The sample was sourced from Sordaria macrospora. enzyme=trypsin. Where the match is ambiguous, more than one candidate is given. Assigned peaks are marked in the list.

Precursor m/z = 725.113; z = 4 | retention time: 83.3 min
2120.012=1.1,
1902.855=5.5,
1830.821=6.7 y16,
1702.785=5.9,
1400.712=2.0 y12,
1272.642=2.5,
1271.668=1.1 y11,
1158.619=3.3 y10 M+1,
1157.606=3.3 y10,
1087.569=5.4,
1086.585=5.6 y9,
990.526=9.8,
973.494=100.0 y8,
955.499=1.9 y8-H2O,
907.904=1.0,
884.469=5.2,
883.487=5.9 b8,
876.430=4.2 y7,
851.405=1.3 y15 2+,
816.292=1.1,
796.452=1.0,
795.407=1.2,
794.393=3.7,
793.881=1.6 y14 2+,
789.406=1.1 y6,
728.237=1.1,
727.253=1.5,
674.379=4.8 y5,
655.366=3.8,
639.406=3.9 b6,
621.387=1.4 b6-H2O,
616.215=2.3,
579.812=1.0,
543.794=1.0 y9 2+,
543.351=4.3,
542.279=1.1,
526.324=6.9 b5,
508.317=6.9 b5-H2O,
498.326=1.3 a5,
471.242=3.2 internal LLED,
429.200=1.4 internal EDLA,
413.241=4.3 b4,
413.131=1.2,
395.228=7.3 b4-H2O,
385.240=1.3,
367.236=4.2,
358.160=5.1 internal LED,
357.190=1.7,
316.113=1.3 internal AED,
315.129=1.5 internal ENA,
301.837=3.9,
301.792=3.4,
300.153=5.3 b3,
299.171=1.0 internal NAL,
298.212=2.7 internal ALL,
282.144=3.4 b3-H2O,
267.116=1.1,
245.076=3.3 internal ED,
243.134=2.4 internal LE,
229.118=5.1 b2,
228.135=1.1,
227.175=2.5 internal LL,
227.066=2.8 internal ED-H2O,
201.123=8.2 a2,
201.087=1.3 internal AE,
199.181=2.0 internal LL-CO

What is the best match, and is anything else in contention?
{"EVALLLEDLAEDGEENALPSDEEIKR": "99%"}

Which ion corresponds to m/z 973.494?
The peak at m/z 973.494 is y8: the last 8 residues (PSDEEIKR), charge 1+.

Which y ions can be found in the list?
y5, y6, y7, y8, y9, y10, y11, y12, y14, y15 and y16.

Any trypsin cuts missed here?
Missed sites: 1, after K25.